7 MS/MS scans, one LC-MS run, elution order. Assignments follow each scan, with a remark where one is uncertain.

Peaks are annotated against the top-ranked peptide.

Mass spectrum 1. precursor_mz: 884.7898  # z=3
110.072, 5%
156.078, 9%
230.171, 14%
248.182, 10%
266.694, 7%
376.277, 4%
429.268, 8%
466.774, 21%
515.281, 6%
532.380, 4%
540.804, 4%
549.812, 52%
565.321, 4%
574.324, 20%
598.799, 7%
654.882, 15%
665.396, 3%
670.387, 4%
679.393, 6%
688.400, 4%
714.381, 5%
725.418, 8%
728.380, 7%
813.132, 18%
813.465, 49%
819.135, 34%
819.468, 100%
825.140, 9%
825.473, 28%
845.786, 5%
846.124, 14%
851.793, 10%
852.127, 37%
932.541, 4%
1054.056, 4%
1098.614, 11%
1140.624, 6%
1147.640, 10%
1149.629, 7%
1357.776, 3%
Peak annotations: 376.277 y1, 532.380 y2, 266.694 y2++, 932.541 y6, 466.774 y6++, 598.799 y8++, 728.380 b9++, 1098.614 y8-H3PO4, 549.812 y8-H3PO4++, 654.882 y10-H3PO4++, 1147.640 b7-H3PO4, 574.324 b7-H3PO4++, 1357.776 b9-H3PO4, 679.393 b9-H3PO4++, 851.793 precursor-H3PO4+++, 230.171 tag ion, 852.127 precursor-H3PO4+++ iso1
Potential peptides:
1) (+229.16)-TSSK(+229.16)ESS(+79.97)PIPS(+79.97)PTSDRK(+229.16) picked at isotope +1 (tentative, 60%)
2) (+229.16)-TS(+79.97)SK(+229.16)ESSPIPS(+79.97)PTSDRK(+229.16) picked at isotope +1 (doubtful, 10%)
3) (+229.16)-T(+79.97)SSK(+229.16)ESSPIPS(+79.97)PTSDRK(+229.16) picked at isotope +1 (doubtful, 5%)
4) (+229.16)-TSS(+79.97)K(+229.16)ESSPIPS(+79.97)PTSDRK(+229.16) picked at isotope +1 (doubtful, 5%)
Too few site-determining ions to place the modification firmly.

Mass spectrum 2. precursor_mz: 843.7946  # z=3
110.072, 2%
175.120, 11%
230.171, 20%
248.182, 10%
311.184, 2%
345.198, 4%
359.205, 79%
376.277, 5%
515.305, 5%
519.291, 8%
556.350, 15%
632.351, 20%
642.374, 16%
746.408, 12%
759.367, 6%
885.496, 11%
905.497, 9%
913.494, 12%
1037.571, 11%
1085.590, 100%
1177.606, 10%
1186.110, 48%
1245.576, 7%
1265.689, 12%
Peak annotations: 175.120 y1, 359.205 y3, 759.367 y7, 632.351 y9++, 746.408 y11++, 345.198 b1, 1037.571 b5, 519.291 b5++, 1265.689 b7, 1085.590 b13++, 230.171 tag ion
Potential peptides:
1) (+229.16)-DGK(+229.16)YDLDFK(+229.16)SPTDPSR picked at isotope +1 (fairly confident, 90%)
Modifications: a TMT 6/10/11-plex tag on the N-terminus, a TMT 6/10/11-plex tag on K3 and a TMT 6/10/11-plex tag on K9
Chemical formula: C104[13C]12H181N24[15N]3O35
Calculated mass: 2527.3527 Da
From protein: Gamma-enolase (ENO2, P09104)
Location: 254-269

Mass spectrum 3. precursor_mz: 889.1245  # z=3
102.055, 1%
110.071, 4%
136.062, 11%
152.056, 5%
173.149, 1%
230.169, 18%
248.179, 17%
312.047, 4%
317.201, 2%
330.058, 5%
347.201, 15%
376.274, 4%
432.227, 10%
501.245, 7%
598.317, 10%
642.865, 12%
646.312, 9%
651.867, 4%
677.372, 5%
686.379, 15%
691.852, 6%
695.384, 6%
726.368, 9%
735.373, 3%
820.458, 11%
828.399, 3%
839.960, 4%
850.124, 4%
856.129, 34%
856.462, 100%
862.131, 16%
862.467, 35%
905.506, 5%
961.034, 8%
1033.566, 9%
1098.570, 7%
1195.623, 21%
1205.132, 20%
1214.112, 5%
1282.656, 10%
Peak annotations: 347.201 y3, 646.312 y6, 1098.570 y10, 1195.623 y11, 598.317 y11++, 1282.656 y12, 820.458 y13++, 905.506 y15++, 1033.566 y17++, 317.201 b1, 432.227 b2, 691.852 b8++, 735.373 b9++, 501.245 b3-H3PO4, 828.399 b6-H3PO4, 642.865 b8-H3PO4++, 686.379 b9-H3PO4++, 726.368 b9-H2O++, 961.034 b14-H3PO4++, 856.129 precursor-H3PO4+++, 102.055 imm. E, 230.169 tag ion, 856.462 precursor-H3PO4+++ iso1
Potential peptides:
1) (+229.16)-SDS(+79.97)QQAVK(+229.16)SPPLLESPDATR picked at isotope +1 (confident, 99%)
Modifications: a TMT 6/10/11-plex tag on the N-terminus, phosphorylation on S3 and a TMT 6/10/11-plex tag on K8
Chemical formula: C105[13C]8H189N28[15N]2O41P
Calculated mass: 2663.3573 Da
From protein: Sorting nexin-17 (SNX17, Q15036)
Location: 407-426

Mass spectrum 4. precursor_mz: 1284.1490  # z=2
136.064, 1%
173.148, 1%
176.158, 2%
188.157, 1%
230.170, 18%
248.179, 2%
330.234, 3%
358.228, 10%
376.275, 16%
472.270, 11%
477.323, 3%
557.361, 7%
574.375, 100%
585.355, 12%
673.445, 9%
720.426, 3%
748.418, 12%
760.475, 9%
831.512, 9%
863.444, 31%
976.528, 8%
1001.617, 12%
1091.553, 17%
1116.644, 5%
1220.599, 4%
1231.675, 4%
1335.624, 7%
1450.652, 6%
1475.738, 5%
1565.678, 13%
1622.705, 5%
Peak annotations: 376.275 y1, 477.323 y2, 574.375 y3, 673.445 y4, 760.475 y5, 831.512 y6, 1001.617 y8, 1116.644 y9, 1231.675 y10, 1475.738 y12, 358.228 b1, 472.270 b2, 585.355 b3, 748.418 b4, 863.444 b5, 976.528 b6, 1091.553 b7, 1220.599 b8, 1335.624 b9, 1450.652 b10, 1565.678 b11, 1622.705 b12, 330.234 a1, 557.361 a3, 720.426 a4, 230.170 tag ion
Potential peptides:
1) (+229.16)-QNLYDLDEDDDGIASVPTK(+229.16) picked at isotope +1 (confident, 99%)
Modifications: a TMT 6/10/11-plex tag on the N-terminus and a TMT 6/10/11-plex tag on K19
Chemical formula: C105[13C]8H178N24[15N]2O41
Calculated mass: 2565.2852 Da
From protein: Polymerase delta-interacting protein 3 (POLDIP3, Q9BY77)
Location: 179-197

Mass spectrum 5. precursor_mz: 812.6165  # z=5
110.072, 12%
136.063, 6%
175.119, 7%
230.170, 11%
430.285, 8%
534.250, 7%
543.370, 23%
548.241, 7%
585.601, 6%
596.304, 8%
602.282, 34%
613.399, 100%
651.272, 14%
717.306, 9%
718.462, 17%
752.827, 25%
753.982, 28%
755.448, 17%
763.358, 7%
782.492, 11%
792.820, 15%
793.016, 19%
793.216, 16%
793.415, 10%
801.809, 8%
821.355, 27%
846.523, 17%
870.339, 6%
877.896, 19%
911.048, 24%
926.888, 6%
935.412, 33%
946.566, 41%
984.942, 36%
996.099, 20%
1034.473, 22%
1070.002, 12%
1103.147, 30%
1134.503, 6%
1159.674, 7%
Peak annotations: 175.119 y1, 534.250 y4, 651.272 y10++, 801.809 y13++, 870.339 y14++, 926.888 y15++, 430.285 b2, 543.370 b3, 755.448 b5, 613.399 b7++, 718.462 b9++, 753.982 b10++, 782.492 b11++, 846.523 b12++, 911.048 b13++, 946.566 b14++, 996.099 b15++, 1103.147 b17++, 1159.674 b18++, 602.282 y10-H3PO4++, 717.306 y12-H3PO4++, 752.827 y13-H3PO4++, 792.820 y13-H2O++, 821.355 y14-H3PO4++, 877.896 y15-H3PO4++, 935.412 y16-H3PO4++, 984.942 y17-H3PO4++, 1034.473 y18-H3PO4++, 1070.002 y19-H3PO4++, 596.304 int. PLAGQE, 110.072 imm. H, 230.170 tag ion
Potential peptides:
1) (+229.16)-SLIPDIK(+229.16)PLAGQEAVVDLHADDSRIS(+79.97)EDETER picked at isotope +2 (tentative, 60%)
2) (+229.16)-SLIPDIK(+229.16)PLAGQEAVVDLHADDS(+79.97)RISEDETER picked at isotope +2 (doubtful, 35%)
Too few site-determining ions to place the modification firmly.
From protein: Apoptotic chromatin condensation inducer in the nucleus (ACIN1, Q9UKV3)
Location: 873-904

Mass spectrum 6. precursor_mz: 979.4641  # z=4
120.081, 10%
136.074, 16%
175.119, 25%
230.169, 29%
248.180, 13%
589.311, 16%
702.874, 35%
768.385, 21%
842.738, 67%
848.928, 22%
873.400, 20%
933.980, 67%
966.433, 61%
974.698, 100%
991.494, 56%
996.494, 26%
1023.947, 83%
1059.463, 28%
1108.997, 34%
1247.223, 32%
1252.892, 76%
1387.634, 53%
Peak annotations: 175.119 y1, 589.311 y8++, 702.874 y10++, 848.928 y12++, 933.980 y14++, 991.494 y15++, 842.738 y20+++, 768.385 b5, 996.494 b7, 1387.634 b10, 873.400 b13++, 966.433 b15++, 1023.947 b16++, 1059.463 b17++, 1108.997 b18++, 974.698 precursor-NH3++++, 120.081 imm. F, 136.074 imm. Y, 230.169 tag ion
Potential peptides:
1) (+229.16)-NGYGFVEFEDSRDADDAVYELNGK(+229.16)ELC(+57.02)GER picked at isotope +2 (fairly confident, 90%)
Modifications: a TMT 6/10/11-plex tag on the N-terminus, a TMT 6/10/11-plex tag on K24 and carbamidomethylation on C27
Chemical formula: C163[13C]8H256N42[15N]2O59S
Calculated mass: 3911.8314 Da
From protein: Serine/arginine-rich splicing factor 6 (SRSF6, Q13247)
Location: 35-64

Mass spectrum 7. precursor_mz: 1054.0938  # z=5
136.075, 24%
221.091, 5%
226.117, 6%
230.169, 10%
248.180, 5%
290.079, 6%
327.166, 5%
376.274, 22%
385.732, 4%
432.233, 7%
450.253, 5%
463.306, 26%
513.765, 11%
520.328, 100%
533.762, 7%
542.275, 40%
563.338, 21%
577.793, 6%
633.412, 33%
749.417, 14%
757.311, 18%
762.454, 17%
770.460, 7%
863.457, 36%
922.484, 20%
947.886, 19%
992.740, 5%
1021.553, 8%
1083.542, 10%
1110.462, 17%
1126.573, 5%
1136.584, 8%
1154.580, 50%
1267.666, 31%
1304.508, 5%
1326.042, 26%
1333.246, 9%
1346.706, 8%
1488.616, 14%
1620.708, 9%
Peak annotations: 376.274 y1, 463.306 y2, 520.328 y3, 633.412 y4, 762.454 y5, 922.484 y6, 1021.553 y7, 1136.584 y8, 1346.706 y10, 450.253 b2, 563.338 b3, 749.417 b4, 863.457 b5, 1083.542 b7, 1154.580 b8, 1267.666 b9, 221.091 int. YG, 226.117 int. PQ, 290.079 int. C(+57.02)E, 327.166 int. PQT, 757.311 int. PQTWED, 136.075 imm. Y, 230.169 tag ion
Potential peptides:
1) (+229.16)-GYIWNYGAIPQTWEDPGHNDK(+229.16)HTGC(+57.02)C(+57.02)GDNDPIDVC(+57.02)EIGSK(+229.16) picked at isotope +3 (doubtful, 30%)
2) (+229.16)-GYIWNYGAIPQTWEDPGHNDK(+229.16)HTGC(+57.02)C(+57.02)GDN(+0.98)DPIDVC(+57.02)EIGSK(+229.16) picked at isotope +2 (doubtful, 25%)
3) (+229.16)-GYIWNYGAIPQTWEDPGHN(+0.98)DK(+229.16)HTGC(+57.02)C(+57.02)GDNDPIDVC(+57.02)EIGSK(+229.16) picked at isotope +2 (doubtful, 25%)
4) (+229.16)-GYIWNYGAIPQ(+0.98)TWEDPGHNDK(+229.16)HTGC(+57.02)C(+57.02)GDNDPIDVC(+57.02)EIGSK(+229.16) picked at isotope +2 (doubtful, 5%)
The extra dalton could be deamidation or an isotope peak.
From protein: Inorganic pyrophosphatase (PPA1, Q15181)
Location: 89-128

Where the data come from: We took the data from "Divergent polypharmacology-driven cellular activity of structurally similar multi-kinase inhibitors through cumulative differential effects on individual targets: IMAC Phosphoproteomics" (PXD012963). Taxon: Homo sapiens. The study compares two structurally related multi-kinase inhibitors, foretinib and cabozantinib, in lung cancer cells to explain their different anticancer activity. This dataset holds IMAC phosphoproteomics of H1155 cells treated with either drug or DMSO in duplicate, with all six samples combined in one TMT 6-plex pool and split into fractions. Sample conditions: strain: NCI-H1155; material: cells; health: lung cancer cell line; dose: 1 µM; time: 3 h; extract: IMAC phosphopeptide enrichment; tmt channels: DMSO vehicle, foretinib, cabozantinib (duplicates each). The protein sample was treated with trypsin for digestion. Spectra from Q Exactive.